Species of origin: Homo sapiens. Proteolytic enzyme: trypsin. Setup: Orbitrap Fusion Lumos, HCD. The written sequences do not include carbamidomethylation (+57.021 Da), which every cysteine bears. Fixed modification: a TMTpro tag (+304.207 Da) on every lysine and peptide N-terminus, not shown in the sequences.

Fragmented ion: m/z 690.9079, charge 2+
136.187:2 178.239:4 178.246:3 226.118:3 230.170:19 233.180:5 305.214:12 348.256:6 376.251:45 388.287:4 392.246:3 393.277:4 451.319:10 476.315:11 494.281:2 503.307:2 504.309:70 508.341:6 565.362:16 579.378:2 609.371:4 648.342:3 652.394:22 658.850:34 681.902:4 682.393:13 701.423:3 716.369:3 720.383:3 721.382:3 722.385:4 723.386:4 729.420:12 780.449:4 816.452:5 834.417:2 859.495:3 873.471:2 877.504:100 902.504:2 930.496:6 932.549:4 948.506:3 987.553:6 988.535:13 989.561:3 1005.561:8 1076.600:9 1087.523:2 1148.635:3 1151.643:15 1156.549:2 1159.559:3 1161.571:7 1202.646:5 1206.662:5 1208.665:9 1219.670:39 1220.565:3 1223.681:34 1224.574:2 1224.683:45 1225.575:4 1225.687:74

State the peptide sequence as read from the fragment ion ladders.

The precursor at m/z 690.9079 with charge 2+ has a neutral mass of 1379.801 Da.

Reading from the C-terminal end, the y series starts at water plus a proton (19.018):
y1 451.319: +432.301 = K(+304.21)
y2 508.341: +57.022 = G
y3 565.362: +57.021 = G
y4 652.394: +87.032 = S
y5 780.449: +128.055 = Q
y6 877.504: +97.055 = P
y7 1005.561: +128.057 = Q
Step from the last y ion to MH+: 375.25 = A with the terminal +304.21

The b series goes from the N-terminus, and its starting value is a proton (1.007):
b1 376.251: +375.244 = A with the terminal +304.21
b2 504.309: +128.058 = Q
b4 729.420: +225.111 = possibly P + Q (order not shown)
b5 816.452: +87.032 = S
b6 873.471: +57.019 = G
b7 930.496: +57.025 = G
Mass difference, last b ion to MH+ minus H2O: 432.30 = K(+304.21)

It matches AQPQSGGK, which is 1379.802 Da by calculation.

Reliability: near certain
Ions assigned: y6 (877.504), b2 (504.309), b1 (376.251), y4 (652.394), y3 (565.362), y7-NH3 (988.535), prec-NH3 2+ (682.393), intact tag (305.214), b4 (729.420), a2 (476.315), y1 (451.319), y7 (1005.561), b7 (930.496), y7-H2O (987.553), a1 (348.256), y2 (508.341), b5 (816.452), y5 (780.449), prec-H2O 2+ (681.902), y6-H2O (859.495), a4 (701.423), internal QP (226.118), y7-H2O 2+ (494.281), a7 (902.504), b6 (873.471)